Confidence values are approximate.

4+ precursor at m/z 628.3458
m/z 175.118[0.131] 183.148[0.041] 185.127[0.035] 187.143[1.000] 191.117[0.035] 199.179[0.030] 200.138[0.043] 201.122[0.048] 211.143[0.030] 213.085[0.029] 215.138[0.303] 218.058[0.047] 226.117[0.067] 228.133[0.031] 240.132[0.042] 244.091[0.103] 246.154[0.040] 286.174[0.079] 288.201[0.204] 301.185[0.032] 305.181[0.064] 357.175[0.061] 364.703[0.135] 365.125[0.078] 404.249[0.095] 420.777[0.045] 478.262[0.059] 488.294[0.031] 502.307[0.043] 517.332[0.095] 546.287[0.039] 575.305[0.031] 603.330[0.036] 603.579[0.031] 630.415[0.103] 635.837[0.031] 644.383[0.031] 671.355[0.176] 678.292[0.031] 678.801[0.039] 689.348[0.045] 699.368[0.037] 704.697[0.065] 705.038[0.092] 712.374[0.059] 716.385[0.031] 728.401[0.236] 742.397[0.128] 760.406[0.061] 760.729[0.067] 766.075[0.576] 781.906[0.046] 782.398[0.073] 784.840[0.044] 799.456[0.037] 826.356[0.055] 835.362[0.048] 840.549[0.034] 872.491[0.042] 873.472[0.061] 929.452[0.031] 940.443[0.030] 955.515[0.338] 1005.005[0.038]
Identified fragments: y1+ 175.118; y2+ 288.201; y4+ 546.287; y8+ 955.515; y8++ 478.262; y12++ 712.374; y17+++ 704.697; y18+++ 742.397; y19+++ 766.075; b2+ 215.138; b3+ 286.174; a2+ 187.143; int LA 185.127; int PQ 226.117; int NE 244.091; int ALFR 488.294; y17+++ iso1 705.038
Proposed sequence: TLALFRPC(cam)KPNEKPQAIEEIR
Chance of being right: 90%
Calculated mass: 2509.3475 Da; Precursor error: +2.6 ppm; Explained intensity: 56%; Bond coverage: 8 of 20; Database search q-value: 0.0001; Measured neutral mass: 2509.354 Da

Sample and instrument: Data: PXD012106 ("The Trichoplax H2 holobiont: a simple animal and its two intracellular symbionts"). The origin of the sample is Trichoplax sp. H2. Sample conditions: material: whole animals. Proteolytic enzyme: trypsin. Instrument used: Q Exactive. Fragmentation used: HCD.